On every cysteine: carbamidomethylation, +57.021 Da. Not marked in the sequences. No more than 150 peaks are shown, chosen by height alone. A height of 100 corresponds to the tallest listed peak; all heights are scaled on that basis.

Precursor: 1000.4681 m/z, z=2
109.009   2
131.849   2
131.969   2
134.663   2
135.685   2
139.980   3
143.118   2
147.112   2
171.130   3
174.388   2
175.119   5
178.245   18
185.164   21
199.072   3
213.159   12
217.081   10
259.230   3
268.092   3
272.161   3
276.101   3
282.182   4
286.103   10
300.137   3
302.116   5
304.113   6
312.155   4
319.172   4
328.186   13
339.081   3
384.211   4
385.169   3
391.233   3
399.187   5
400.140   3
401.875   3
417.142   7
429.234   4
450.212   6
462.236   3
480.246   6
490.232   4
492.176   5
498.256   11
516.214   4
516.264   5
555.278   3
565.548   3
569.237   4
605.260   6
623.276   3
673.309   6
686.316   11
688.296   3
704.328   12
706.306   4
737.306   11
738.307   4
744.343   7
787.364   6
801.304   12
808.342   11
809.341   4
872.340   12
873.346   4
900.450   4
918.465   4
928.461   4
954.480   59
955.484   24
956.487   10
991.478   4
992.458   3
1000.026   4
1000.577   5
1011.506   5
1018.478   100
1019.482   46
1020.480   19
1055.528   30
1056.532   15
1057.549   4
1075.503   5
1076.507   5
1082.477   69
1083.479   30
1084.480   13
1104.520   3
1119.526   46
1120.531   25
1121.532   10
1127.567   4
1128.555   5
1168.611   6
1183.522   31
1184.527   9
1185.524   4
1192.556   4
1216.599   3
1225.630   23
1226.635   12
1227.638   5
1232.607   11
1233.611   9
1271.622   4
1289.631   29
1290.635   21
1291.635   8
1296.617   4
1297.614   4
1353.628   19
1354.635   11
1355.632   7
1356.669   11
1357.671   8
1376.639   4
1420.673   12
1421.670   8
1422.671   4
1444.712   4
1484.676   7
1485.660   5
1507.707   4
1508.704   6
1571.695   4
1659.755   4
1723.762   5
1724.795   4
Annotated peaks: y1 175.12; y3 319.17; y4 450.21; y7 801.30; y8 872.34; y10 1082.48; y11 1183.52; y12 1296.62; y13 1353.63; y14 1484.68; y15 1571.70; b2 213.16; b3 328.19; b4 429.23; b5 516.26; b7 704.33; b9 918.47; y7-CH4SO 737.31; y8-CH4SO 808.34; y10-CH4SO 1018.48; y11-CH4SO 1119.53; y12-CH4SO 1232.61; y13-CH4SO 1289.63; y14-CH4SO 1420.67; y15-CH4SO 1507.71; b5-H2O 498.26; b7-H2O 686.32; b9-H2O 900.45; a2 185.16; internal GLT 272.16; internal SMG 276.10; internal PLA 282.18; internal DTS-H2O 286.10; internal DTS 304.11; y7-CH4SO+i 738.31; y8-CH4SO+i 809.34; y8+i 873.35; y10-CH4SO+i 1019.48; y10-CH4SO+2i 1020.48; y10+i 1083.48; y10+2i 1084.48; y11-CH4SO+i 1120.53; y11-CH4SO+2i 1121.53; y11+i 1184.53; y11+2i 1185.52; y12-CH4SO+i 1233.61; y13-CH4SO+i 1290.64; y13-CH4SO+2i 1291.64; y12+i 1297.61; y13+i 1354.64; y13+2i 1355.63; y14-CH4SO+i 1421.67; y14-CH4SO+2i 1422.67; y15-CH4SO+i 1508.70
Proposed peptide: VIDTSMGLTPLAGM(ox)M(ox)MGSR - good
PTMs: oxidation on M14 and oxidation on M15
Calculated monoisotopic mass: 1998.9247 Da
Precursor mass error: -1.5 ppm
Organism: Prevotella intermedia
Stretches of unproven order: V1-I2, P10-L11, G13-M15, G17-S18

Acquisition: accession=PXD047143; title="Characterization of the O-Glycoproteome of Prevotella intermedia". Taxon: Prevotella intermedia ATCC 25611 = DSM 20706. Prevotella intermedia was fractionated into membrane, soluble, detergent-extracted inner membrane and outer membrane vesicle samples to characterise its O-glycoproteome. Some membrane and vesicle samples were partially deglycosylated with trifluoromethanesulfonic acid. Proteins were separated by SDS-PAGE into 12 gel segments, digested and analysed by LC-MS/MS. Sample details: strain: ATCC 25611. Protein digestion was performed with trypsin. Recorded on Orbitrap Fusion Lumos.